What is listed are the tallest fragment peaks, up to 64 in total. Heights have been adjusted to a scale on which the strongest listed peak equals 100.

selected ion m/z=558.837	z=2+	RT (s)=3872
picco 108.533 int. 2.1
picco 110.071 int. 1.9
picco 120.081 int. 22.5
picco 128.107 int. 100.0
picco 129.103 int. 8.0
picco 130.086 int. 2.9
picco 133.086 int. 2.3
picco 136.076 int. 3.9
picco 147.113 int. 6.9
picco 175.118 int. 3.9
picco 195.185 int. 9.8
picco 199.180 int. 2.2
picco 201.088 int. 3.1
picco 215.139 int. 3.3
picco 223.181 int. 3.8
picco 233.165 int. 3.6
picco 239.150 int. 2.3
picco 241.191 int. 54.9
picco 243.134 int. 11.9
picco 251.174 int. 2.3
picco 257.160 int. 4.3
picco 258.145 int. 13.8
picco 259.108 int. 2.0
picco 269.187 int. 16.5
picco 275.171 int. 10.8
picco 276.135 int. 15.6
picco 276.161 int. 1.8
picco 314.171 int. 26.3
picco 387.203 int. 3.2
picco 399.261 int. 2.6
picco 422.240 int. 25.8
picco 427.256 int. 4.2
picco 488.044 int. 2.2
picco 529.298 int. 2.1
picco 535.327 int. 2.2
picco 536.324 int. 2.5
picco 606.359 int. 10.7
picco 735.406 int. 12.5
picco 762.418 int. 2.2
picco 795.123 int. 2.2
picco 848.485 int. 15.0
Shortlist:
  (ac)-LLLEAIFQK | confident
Calculated mass: 1115.6590 Da | Matched intensity: 87% | Species: Homo sapiens
Peak assignments: a(1) = 128.107, a(2) = 241.191, int(LEA) = 314.171, y(3) = 422.240, imm F = 120.081, b(2) = 269.187, int(FQ) = 276.135, y(7) = 848.485, y(2)-NH3 = 258.145, y(6) = 735.406, int(LE) = 243.134, y(2) = 275.171, y(5) = 606.359, y(1)-H2O = 129.103, y(1) = 147.113, y(2)-H2O = 257.160, int(LLEA) = 427.256, int(LE-CO) = 215.139, int(EA) = 201.088, y(1)-NH3 = 130.086, b(2)-H2O = 251.174, y(4) = 535.327

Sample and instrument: Sample source (organism): Homo sapiens. Conditions of this sample: material: ejaculated spermatozoa. Proteolytic enzyme: trypsin. Fragmented by HCD.